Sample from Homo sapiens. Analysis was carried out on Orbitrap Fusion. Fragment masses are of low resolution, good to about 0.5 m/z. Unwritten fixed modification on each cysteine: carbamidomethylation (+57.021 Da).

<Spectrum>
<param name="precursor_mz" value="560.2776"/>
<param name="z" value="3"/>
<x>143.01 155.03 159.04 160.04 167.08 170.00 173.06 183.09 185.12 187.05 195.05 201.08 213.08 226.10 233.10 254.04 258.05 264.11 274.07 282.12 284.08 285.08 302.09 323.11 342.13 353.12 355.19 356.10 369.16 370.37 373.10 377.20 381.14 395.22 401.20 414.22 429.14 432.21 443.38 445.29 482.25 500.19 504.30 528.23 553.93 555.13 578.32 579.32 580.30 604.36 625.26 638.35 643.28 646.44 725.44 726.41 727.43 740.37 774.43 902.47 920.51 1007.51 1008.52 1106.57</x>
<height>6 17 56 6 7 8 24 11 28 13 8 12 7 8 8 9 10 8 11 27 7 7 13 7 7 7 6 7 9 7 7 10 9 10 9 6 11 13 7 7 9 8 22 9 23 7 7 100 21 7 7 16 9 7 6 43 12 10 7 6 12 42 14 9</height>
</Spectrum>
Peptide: EAADWVSGHFPSPIR(+10.01)
P(correct): 99%
Modified residues: a heavy SILAC label on R15 | Elemental formula: C70[13C]6H109N17[15N]4O22 | Calculated monoisotopic mass: 1677.8139 Da | Precursor mass error: -1.7 ppm | Bonds covered: 10 of 14 | Protein's organism: Homo sapiens | Measured neutral mass: 1677.811 Da
Marked peaks: 159.04 [imm W]; 167.08 [y1-H2O]; 173.06 [a2]; 183.09 [b2-H2O]; 185.12 [y1]; 201.08 [b2]; 254.04 [b3-H2O]; 369.16 [b4-H2O]; 377.20 [y3-H2O]; 395.22 [y3]; 432.21 [y7²⁺]; 482.25 [y4]; 504.30 [y9²⁺]; 553.93 [y10²⁺]; 579.32 [y5]; 580.30 [y5 13C]; 643.28 [b12²⁺]; 726.41 [y6]; 727.43 [y6 13C]; 740.37 [y13²⁺]; 902.47 [y8-H2O]; 920.51 [y8]; 1007.51 [y9]; 1008.52 [y9 13C]; 1106.57 [y10]